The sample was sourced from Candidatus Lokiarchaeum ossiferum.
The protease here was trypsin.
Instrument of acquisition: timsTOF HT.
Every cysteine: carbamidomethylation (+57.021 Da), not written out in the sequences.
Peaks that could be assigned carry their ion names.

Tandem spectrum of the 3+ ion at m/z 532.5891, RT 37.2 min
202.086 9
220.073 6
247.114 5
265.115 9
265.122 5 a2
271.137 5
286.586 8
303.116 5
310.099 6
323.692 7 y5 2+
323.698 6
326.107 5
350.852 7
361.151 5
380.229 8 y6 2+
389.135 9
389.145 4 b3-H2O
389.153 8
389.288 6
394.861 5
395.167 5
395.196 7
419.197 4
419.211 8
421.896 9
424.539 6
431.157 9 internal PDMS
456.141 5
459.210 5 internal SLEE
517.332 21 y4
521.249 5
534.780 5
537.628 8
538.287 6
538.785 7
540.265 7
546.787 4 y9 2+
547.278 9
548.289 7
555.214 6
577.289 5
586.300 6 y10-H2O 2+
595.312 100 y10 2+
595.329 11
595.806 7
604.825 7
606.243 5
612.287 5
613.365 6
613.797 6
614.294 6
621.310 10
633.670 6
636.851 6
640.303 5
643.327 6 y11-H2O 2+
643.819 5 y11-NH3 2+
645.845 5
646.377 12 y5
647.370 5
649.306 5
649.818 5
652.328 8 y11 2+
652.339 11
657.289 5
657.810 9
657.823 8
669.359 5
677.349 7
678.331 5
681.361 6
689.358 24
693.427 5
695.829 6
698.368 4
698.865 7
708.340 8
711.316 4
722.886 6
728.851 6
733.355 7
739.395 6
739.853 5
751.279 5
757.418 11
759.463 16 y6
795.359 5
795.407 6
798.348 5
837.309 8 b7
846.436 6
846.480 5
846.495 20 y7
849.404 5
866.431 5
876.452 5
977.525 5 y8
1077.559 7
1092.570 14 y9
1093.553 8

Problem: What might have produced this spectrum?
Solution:
* EYNPDMSLEELKK - confident, 99%

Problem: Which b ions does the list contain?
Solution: b7.

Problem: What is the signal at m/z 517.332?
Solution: The annotation at m/z 517.332 is y4, which stands for the last 4 residues (ELKK), charge 1+.

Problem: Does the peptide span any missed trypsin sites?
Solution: 1 missed, following K12.